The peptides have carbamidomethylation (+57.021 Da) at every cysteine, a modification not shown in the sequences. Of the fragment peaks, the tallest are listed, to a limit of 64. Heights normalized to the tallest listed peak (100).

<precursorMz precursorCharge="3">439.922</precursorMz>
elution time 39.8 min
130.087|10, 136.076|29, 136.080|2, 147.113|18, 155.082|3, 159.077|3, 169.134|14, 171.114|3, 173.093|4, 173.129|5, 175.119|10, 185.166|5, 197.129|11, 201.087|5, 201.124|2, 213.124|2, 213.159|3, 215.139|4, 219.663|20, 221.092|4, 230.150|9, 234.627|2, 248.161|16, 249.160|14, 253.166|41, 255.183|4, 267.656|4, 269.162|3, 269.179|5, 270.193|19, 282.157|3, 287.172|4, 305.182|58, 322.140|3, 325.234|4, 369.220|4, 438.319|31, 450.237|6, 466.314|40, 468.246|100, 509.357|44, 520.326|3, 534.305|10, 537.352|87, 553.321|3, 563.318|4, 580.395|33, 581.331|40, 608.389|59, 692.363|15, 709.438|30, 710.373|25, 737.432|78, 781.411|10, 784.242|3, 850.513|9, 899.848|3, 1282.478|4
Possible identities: none found

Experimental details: Organism of origin: Mus musculus. The sample: material: soleus muscle fiber sarcoplasm, laser-microdissected; extract: tryptic digest. Enzymatic digestion was performed using trypsin. Data were collected on Q Exactive.